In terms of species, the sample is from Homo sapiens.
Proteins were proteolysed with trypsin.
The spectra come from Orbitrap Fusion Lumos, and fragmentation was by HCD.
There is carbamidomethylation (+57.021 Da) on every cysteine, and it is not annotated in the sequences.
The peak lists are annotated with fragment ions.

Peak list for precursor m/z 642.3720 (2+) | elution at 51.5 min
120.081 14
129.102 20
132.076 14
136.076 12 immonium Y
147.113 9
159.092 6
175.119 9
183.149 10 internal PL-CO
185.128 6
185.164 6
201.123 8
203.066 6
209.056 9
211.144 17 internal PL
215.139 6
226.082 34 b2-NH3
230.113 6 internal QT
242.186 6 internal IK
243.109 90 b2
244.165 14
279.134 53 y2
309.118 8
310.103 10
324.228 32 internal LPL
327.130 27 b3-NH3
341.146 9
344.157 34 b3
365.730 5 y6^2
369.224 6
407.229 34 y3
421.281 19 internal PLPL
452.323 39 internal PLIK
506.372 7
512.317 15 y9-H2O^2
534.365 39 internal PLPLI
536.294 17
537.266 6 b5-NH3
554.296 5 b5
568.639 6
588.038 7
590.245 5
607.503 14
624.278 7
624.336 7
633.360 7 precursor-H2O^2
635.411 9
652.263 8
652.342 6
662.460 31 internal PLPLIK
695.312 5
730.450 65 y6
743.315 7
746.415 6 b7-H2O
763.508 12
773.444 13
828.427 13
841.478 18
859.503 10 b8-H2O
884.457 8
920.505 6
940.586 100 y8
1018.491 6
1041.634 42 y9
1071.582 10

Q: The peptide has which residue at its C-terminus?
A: Y, that is, tyrosine.

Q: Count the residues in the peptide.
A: 11 residues long.

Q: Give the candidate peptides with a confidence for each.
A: NQTPLPLIKPY
Confidence: secure

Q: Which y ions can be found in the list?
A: y2, y3, y6, y8 and y9.